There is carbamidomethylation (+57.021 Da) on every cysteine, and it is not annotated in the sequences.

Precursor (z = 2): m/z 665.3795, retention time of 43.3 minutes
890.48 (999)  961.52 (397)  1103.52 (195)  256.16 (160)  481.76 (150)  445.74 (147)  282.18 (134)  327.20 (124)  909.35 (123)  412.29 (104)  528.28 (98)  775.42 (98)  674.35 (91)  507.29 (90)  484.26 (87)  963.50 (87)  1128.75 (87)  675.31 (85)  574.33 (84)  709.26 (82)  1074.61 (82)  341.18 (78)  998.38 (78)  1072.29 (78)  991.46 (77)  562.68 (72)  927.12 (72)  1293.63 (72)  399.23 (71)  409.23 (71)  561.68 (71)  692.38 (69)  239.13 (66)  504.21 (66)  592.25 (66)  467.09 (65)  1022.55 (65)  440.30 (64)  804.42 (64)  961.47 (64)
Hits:
1) LAAIAPTPWYVK	80%
Precursor neutral mass: 1328.744 Da
Interpreted peaks:
mz,ion
256.16,b3
282.18,internal IAP
445.74,y7^2+
692.38,y5
775.42,y6-18
890.48,y7
961.52,y8
1074.61,y9

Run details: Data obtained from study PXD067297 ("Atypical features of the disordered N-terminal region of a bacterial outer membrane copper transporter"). The sample originates from Caulobacter vibrioides NA1000. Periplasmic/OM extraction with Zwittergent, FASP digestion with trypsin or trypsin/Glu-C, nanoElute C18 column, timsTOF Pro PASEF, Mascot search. Sample details: strain: NA1000; medium: PYE. Digested with trypsin. Analysis was carried out on timsTOF Pro.